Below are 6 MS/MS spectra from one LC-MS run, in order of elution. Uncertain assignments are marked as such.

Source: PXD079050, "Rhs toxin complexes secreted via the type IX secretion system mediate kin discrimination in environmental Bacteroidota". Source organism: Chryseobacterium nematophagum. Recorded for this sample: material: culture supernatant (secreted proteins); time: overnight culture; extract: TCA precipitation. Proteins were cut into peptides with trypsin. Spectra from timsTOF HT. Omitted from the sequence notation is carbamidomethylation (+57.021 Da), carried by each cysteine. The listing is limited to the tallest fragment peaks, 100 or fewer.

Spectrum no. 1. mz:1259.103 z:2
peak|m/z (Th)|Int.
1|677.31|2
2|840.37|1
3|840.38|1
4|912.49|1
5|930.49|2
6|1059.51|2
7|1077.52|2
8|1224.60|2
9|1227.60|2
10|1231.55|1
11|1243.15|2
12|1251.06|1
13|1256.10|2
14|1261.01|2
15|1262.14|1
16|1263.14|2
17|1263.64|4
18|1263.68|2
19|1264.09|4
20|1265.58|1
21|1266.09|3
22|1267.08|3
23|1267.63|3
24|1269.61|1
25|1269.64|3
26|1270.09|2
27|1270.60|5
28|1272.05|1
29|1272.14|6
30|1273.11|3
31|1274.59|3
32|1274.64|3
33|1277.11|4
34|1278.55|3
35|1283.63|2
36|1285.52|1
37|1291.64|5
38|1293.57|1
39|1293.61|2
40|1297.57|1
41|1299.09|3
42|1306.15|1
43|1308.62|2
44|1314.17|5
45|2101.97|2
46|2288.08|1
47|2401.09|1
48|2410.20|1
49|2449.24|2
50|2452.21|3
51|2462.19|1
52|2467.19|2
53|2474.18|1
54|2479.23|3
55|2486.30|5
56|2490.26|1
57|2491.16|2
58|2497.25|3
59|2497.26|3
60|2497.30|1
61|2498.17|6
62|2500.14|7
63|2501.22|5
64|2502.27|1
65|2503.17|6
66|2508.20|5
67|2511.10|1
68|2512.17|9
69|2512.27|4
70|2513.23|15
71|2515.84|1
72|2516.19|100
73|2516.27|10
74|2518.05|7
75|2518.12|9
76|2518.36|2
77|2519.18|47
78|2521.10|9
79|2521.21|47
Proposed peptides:
* SAASVQSSLVM(+15.99)FPINEYGSEEQK, very likely
Matched intensity: 4%
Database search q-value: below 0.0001
Assigned peaks: y6 at 677.31, y7 at 840.38, b10-H2O at 912.49, b10 at 930.49, b11-H2O at 1059.51, b11 at 1077.52, b12 at 1224.60, y11 at 1293.61, y18 at 2101.97, y20 at 2288.08

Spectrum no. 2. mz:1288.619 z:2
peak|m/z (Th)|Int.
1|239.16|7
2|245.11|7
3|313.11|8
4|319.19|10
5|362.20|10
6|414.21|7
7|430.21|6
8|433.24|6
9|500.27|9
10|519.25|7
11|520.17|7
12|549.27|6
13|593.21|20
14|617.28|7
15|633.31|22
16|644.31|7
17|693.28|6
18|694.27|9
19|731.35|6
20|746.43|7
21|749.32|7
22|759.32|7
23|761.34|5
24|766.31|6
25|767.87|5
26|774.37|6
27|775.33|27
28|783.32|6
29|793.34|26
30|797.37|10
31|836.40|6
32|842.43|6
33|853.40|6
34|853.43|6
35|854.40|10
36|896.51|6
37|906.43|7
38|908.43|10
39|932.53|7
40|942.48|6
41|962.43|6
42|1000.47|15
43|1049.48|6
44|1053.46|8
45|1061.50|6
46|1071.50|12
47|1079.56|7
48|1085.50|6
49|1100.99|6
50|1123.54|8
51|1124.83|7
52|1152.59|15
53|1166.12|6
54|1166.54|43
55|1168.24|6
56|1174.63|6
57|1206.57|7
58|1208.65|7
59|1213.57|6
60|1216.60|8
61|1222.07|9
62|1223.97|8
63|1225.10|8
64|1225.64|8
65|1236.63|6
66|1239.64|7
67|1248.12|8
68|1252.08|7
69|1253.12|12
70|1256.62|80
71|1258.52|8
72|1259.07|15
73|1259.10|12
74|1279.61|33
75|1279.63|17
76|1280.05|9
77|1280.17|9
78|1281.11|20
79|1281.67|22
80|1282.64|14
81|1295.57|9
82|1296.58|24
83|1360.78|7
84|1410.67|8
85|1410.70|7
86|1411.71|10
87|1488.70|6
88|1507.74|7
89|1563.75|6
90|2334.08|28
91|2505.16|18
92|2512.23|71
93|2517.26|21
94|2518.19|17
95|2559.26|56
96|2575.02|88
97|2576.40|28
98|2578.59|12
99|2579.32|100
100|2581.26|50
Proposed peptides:
* M(+15.99)QTTDTVLM(+15.99)IEPIAFGYNAETAK, near certain
Matched intensity: 19%
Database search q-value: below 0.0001
Assigned peaks: y3 at 319.19, b5 at 593.21, y6 at 633.31, b6 at 694.27, b7-H2O at 775.33, b7 at 793.34, y8 at 853.40, b8 at 906.43, y9 at 1000.47, b9 at 1053.46, y10 at 1071.50, b10 at 1166.54, y22-NH3^2+ at 1206.57, precursor-H2O^2+ at 1279.61, b11 at 1295.57, y13 at 1410.70, y13 isotope at 1411.71, b13-NH3 at 1488.70

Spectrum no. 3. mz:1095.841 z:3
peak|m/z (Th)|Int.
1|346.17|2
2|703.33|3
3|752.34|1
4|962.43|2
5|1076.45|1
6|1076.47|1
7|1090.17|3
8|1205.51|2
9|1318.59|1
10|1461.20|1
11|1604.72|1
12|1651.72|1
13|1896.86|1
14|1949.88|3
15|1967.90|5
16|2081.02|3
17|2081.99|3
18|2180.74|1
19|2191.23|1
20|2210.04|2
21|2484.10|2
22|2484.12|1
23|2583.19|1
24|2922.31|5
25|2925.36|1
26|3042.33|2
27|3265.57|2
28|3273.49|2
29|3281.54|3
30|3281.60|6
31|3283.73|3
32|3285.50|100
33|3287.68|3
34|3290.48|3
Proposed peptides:
* YSIPFFM(+15.99)HPVSEMSLNALENCVDENTPK, toss-up
* YSIPFFMHPVSEM(+15.99)SLNALENCVDENTPK, long shot
These differ only in where the modification sits.
Assigned peaks (first sequence): b3-H2O at 346.17, y6 at 703.33, y13^2+ at 752.34, y8 at 962.43, y9 at 1076.47, precursor-NH3^3+ at 1090.17, y10 at 1205.51, y11 at 1318.59, b14-H2O at 1651.72, b16 at 1896.86, b17-H2O at 1949.88, b17 at 1967.90, b18 at 2081.02, b19 at 2210.04, b21 at 2484.10, b22 at 2583.19, y25 at 2922.31, b26 at 3042.33, precursor at 3285.50

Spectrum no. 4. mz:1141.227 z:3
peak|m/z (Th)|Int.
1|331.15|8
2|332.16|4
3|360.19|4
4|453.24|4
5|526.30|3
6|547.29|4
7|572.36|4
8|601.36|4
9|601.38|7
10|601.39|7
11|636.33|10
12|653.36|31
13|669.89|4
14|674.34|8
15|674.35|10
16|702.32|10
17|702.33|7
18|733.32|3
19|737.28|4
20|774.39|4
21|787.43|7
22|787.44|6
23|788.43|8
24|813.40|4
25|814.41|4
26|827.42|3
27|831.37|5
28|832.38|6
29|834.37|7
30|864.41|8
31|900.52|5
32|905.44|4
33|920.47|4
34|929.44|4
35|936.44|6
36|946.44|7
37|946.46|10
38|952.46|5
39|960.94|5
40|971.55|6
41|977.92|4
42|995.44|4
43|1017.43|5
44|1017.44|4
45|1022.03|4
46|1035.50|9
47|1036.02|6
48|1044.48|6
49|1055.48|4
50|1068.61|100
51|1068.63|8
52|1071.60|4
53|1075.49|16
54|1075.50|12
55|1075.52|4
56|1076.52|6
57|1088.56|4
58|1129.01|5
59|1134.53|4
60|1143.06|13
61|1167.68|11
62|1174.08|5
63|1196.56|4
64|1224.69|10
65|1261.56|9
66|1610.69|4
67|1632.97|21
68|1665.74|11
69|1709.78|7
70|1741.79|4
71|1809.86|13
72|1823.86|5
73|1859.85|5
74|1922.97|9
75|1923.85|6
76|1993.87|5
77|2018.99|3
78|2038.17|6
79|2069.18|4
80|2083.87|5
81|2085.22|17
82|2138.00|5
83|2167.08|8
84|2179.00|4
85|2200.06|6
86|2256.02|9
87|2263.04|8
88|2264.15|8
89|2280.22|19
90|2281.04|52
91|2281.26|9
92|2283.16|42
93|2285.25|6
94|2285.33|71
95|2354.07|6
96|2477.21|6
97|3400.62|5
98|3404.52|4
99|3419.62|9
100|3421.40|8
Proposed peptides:
* MIPCSLMLEGEYGQSDICLGVPAIIGANGVEK, very likely
Matched intensity: 24%
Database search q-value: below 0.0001
Assigned peaks: internal-CLG at 331.15, internal-SLM at 332.16, y11-NH3^2+ at 526.30, a6 at 674.34, y7 at 674.35, b6 at 702.33, y8 at 787.43, y9 at 900.52, b8 at 946.46, y10 at 971.55, y11 at 1068.61, b9 at 1075.50, y12 at 1167.68, y23^2+ at 1174.08, y13 at 1224.69, b11 at 1261.56, b21 at 2354.07

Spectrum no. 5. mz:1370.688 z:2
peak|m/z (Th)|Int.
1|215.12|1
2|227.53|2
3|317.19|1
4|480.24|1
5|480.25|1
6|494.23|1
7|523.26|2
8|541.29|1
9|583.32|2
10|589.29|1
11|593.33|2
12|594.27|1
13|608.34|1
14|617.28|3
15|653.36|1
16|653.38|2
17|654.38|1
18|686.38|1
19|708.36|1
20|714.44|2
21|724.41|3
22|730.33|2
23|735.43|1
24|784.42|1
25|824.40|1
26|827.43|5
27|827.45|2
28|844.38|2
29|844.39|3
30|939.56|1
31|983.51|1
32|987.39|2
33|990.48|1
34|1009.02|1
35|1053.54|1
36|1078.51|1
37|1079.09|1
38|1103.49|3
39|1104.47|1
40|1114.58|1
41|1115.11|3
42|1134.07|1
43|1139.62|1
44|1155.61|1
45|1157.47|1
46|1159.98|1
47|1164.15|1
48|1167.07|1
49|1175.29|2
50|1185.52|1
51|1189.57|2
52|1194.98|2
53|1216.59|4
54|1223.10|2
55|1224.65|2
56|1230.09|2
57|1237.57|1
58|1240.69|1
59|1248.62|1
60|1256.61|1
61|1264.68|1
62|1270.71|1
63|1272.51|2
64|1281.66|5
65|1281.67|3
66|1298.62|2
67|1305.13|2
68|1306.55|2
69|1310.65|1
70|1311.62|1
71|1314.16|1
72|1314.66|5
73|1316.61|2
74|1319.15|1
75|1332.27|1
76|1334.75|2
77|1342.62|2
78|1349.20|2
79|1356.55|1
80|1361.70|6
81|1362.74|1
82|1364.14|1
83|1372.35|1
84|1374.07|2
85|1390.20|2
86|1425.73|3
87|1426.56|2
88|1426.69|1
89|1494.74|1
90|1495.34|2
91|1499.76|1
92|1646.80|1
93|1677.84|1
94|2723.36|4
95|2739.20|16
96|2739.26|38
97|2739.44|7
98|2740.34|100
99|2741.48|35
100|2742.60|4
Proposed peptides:
* MEQNILDCVIVGSGPSGFTAAIYAAR, very likely
Matched intensity: 35%
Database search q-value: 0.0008
Assigned peaks: y3 at 317.19, y4 at 480.25, y5 at 593.33, b7 at 844.39, b8-NH3 at 987.39, b9 at 1103.49, b10 at 1216.59, y12 at 1224.65, y13 at 1281.66, b11-NH3 at 1298.62, y15 at 1425.73, precursor at 2740.34

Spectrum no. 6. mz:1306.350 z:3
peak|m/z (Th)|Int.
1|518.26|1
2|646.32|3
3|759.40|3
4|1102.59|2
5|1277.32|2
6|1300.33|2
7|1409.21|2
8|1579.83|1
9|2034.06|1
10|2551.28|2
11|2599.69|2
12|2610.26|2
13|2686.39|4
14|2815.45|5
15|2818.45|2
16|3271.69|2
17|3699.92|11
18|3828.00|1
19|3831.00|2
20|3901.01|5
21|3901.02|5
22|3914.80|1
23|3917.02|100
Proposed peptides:
* RVLNALQQNIANYEQQFGEIKEVEPFVLGASNVQA, toss-up
Assigned peaks: y5 at 518.26, y7 at 646.32, y8 at 759.40, y11 at 1102.59, precursor-H2O^3+ at 1300.33, b27^2+ at 1579.83, y19 at 2034.06, b23 at 2686.39, b24 at 2815.45, b28 at 3271.69, b33 at 3699.92, b34 at 3828.00, precursor at 3917.02